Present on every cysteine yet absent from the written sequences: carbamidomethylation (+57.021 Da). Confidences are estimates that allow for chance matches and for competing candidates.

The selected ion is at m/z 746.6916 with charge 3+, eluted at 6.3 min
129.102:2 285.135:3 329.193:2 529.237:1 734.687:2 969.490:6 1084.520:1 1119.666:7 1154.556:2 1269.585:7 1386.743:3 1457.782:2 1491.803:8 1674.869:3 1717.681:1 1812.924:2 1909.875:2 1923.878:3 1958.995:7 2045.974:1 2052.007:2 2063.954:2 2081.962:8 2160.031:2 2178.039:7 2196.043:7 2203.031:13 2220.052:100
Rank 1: GERGEP[Oxidation]GIRGEDGRP[Oxidation]GQEGPR
Chance of being right: 35%
Observed mass: 2237.053 Da
Identified fragments: y(5)-NH3^2+ = 285.135; y(3) = 329.193; b(5) = 529.237; y(9) = 969.490; y(10) = 1084.520; b(11) = 1154.556; b(12) = 1269.585; b(18) = 1909.875; y(19) = 2052.007; b(20) = 2063.954

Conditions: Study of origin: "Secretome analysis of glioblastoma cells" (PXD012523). The sample analysed here came from Homo sapiens. Conditions of this sample: strain: LN308 glioblastoma cell line; material: conditioned medium (secretome); medium: serum-free DMEM; extract: ethanol-precipitated proteins, tryptic digest. Enzyme used for proteolysis: trypsin. Acquisition was done on Q Exactive.